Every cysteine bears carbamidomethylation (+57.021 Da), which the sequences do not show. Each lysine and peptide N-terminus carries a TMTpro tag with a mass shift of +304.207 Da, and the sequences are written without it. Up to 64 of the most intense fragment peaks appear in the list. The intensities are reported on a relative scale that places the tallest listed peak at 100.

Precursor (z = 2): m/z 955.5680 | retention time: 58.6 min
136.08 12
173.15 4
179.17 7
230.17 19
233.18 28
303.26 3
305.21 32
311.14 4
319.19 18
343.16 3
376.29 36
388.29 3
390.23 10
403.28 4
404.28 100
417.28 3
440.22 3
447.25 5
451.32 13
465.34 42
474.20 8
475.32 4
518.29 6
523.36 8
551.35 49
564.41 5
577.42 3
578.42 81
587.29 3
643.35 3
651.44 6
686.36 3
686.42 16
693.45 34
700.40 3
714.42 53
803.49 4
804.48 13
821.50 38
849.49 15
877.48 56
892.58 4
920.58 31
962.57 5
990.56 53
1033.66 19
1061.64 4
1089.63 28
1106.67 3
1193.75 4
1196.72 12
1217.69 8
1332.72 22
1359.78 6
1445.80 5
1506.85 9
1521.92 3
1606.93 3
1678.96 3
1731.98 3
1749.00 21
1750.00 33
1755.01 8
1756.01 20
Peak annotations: -
Hits: unassigned
Measured neutral mass: 1909.121 Da

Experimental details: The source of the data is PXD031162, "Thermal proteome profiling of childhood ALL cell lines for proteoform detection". Sample species: Homo sapiens. Thermal proteome profiling of 20 childhood B cell precursor acute lymphoblastic leukemia cell lines was used to detect functional proteoform groups from peptide melting curves and to link proteoform thermal stability to drug sensitivity. Each TMTpro 16-plex set combines eight heating temperatures (41–63 °C) of two cell lines and was deeply fractionated by HiRIEF before LC-MS/MS. Enzyme used for proteolysis: trypsin. The mass spectrometer used was Q Exactive HF, with HCD as the fragmentation method.